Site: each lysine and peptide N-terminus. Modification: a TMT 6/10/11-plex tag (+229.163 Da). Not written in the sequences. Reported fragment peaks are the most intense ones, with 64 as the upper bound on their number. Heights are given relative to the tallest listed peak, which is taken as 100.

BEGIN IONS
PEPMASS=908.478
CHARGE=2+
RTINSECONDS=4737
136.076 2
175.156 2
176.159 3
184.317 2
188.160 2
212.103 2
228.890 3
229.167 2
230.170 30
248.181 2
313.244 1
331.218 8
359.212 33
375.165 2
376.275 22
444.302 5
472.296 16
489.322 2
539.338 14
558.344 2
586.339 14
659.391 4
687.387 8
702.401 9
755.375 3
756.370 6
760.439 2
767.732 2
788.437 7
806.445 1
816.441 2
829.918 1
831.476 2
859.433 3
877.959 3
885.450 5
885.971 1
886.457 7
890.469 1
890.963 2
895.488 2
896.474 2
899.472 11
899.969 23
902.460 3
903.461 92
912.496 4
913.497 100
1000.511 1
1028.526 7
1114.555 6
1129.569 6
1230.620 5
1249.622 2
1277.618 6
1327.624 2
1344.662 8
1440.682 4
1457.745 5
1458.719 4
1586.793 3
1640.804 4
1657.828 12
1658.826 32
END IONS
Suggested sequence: EINTTDPNYYK, firm
Mods: only the fixed ones
Monoisotopic mass: 1814.9456 Da
Bonds covered: 10 of 10
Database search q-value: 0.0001
Protein match: Leucine--tRNA ligase (leuS, A0AAP8J3I6)
Taxon: Lacticaseibacillus rhamnosus
Residues the ladder does not order: none
Peaks accounted for:
136.076: imm. Y
212.103: int PN
230.170: tag ion
331.218: a1
359.212: b1
375.165: int PNY
376.275: y1
444.302: a2
472.296: b2
539.338: y2
558.344: a3
586.339: b3
659.391: a4
687.387: b4
702.401: y3
760.439: a5
788.437: b5
816.441: y4
885.450: b6-H2O
896.474: y5-NH3
899.472: precursor-H2O++
899.969: precursor-NH3++
903.461: b6
913.497: y5
1000.511: b7
1028.526: y6
1114.555: b8
1129.569: y7
1230.620: y8
1249.622: a9
1277.618: b9
1327.624: y9-NH3
1344.662: y9
1440.682: b10
1457.745: y10

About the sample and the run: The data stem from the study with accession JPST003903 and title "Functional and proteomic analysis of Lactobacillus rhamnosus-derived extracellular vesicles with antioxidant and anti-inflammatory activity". The sample under study is from Lacticaseibacillus rhamnosus. Protease used: trypsin. Fragmentation used: HCD.